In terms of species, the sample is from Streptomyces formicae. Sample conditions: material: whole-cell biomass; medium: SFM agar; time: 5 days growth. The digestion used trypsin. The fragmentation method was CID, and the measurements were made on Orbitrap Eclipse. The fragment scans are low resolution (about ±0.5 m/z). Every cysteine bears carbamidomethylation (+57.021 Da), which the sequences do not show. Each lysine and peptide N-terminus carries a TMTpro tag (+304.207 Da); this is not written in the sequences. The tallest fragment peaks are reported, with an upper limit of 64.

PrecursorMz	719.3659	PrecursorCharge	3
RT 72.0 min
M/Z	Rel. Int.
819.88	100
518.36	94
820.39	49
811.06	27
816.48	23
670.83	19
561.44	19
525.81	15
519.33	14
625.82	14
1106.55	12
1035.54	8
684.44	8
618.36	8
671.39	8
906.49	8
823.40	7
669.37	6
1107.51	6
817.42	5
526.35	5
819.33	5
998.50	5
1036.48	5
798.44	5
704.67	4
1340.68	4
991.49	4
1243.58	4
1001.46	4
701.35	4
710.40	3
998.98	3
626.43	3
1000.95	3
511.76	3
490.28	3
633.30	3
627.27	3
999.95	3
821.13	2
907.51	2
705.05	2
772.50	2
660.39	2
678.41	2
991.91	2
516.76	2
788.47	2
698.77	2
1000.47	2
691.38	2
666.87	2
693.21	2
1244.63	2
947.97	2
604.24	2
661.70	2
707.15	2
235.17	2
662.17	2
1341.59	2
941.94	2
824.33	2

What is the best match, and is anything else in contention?
#1 GGAAGPTPHAESWDPFVR | secure, 99%

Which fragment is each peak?
490.28 b3, 518.36 y4, 519.33 y4 13C, 525.81 b9++, 561.44 b4 or b10++, 618.36 b5, 625.82 b11++, 633.30 y5, 660.39 b12-H2O++, 669.37 b12++, 670.83 y11++, 788.47 a7, 811.06 b14-H2O++, 816.48 b7, 817.42 b7 13C, 819.33 y6, 819.88 b14++, 906.49 y7, 907.51 y7 13C, 991.49 b17++, 1035.54 y8, 1036.48 y8 13C, 1106.55 y9, 1107.51 y9 13C, 1243.58 y10, 1244.63 y10 13C, 1340.68 y11, 1341.59 y11 13C

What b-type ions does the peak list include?
b3, b5, b7, b9, b11, b12, b14 and b17.

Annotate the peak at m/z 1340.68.
The signal at m/z 1340.68 corresponds to y11, namely the last 11 residues (PHAESWDPFVR), charge 1+.

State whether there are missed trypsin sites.
Missed cleavages: none.